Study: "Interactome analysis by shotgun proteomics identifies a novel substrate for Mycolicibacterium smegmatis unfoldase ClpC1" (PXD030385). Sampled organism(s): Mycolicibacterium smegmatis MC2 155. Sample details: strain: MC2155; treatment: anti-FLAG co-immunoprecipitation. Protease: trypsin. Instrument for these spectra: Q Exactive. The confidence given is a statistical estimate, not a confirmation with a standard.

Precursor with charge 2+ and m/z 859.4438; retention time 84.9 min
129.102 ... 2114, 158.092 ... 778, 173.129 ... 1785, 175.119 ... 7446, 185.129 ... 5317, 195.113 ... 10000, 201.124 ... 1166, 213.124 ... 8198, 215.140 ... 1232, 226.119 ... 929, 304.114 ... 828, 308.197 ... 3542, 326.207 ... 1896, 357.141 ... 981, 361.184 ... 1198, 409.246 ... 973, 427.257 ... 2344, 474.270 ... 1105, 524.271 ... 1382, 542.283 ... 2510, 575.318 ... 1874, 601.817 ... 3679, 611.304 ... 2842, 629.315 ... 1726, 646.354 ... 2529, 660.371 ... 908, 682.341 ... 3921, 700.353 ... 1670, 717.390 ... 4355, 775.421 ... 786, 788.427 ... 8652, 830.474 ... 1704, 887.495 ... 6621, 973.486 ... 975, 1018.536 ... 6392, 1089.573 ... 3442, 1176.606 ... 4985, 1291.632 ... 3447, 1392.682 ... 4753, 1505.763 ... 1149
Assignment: (+26)-VSITDSAMVAAATLADR [0.90]
Mass error: +0.8 ppm
Share of listed intensity explained: 90%
Cleavages seen: 14 of 16
Fragment matches: y1-NH3+ = 158.092, int SI-CO = 173.129, y1+ = 175.119, a2+ = 185.129, b2-H2O+ = 195.113, int SI = 201.124, b2+ = 213.124, int IT = 215.140, int TDS = 304.114, b3-H2O+ = 308.197, b3+ = 326.207, y3+ = 361.184, b4-H2O+ = 409.246, b4+ = 427.257, y4+ = 474.270, b5-H2O+ = 524.271, b5+ = 542.283, y5+ = 575.318, b6-H2O+ = 611.304, b6+ = 629.315, y6+ = 646.354, b7-H2O+ = 682.341, b7+ = 700.353, y7+ = 717.390, y8+ = 788.427, y9+ = 887.495, y10+ = 1018.536, y11+ = 1089.573, y12+ = 1176.606, y13+ = 1291.632, y14+ = 1392.682, y15+ = 1505.763